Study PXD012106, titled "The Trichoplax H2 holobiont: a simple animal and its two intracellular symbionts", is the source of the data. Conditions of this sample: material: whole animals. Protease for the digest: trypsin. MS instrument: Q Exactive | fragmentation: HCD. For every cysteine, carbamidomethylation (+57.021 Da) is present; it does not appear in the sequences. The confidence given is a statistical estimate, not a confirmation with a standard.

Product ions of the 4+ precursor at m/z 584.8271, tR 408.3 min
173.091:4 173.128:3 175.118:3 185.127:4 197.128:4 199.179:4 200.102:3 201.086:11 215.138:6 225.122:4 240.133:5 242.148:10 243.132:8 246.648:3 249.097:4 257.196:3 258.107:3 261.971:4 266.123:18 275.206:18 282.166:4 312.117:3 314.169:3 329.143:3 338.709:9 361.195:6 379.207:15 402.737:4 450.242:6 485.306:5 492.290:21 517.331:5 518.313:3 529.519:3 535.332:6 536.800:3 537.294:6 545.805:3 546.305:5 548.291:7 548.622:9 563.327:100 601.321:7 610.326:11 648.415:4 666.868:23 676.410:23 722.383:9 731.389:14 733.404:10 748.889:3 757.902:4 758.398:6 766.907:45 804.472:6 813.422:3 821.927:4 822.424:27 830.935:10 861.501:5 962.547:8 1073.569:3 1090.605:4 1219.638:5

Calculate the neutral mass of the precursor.
2335.279 Da, from (m/z − 1.00728) × 4.

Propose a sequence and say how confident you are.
{"HQLLALQAELEQTKSELEKK": 0.99}

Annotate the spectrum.
275.206 -> y2; 517.331 -> y4; 733.404 -> y6; 861.501 -> y7; 962.547 -> y8; 1090.605 -> y9; 545.805 -> y9^2; 1219.638 -> y10; 610.326 -> y10^2; 666.868 -> y11^2; 731.389 -> y12^2; 766.907 -> y13^2; 830.935 -> y14^2; 266.123 -> b2; 379.207 -> b3; 492.290 -> b4; 246.648 -> b4^2; 563.327 -> b5; 282.166 -> b5^2; 676.410 -> b6; 338.709 -> b6^2; 804.472 -> b7; 402.737 -> b7^2; 257.196 -> y2-H2O; 1073.569 -> y9-NH3; 536.800 -> y9-H2O^2; 537.294 -> y9-NH3^2; 601.321 -> y10-H2O^2; 722.383 -> y12-H2O^2; 757.902 -> y13-H2O^2; 758.398 -> y13-NH3^2; 821.927 -> y14-H2O^2; 822.424 -> y14-NH3^2; 249.097 -> b2-NH3; 361.195 -> b3-H2O; 546.305 -> b5-NH3; 535.332 -> a5; 648.415 -> a6; 173.091 -> int(AE-CO); 185.127 -> int(LA); 200.102 -> int(QA); 201.086 -> int(AE); 215.138 -> int(EL-CO); 225.122 -> int(EL-H2O); 242.148 -> int(QL); 243.132 -> int(EL); 258.107 -> int(EQ); 314.169 -> int(AEL); 329.143 -> int(QAE)

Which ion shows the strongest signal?
m/z 563.327 represents b5, namely the first 5 residues (HQLLA), charge 1+.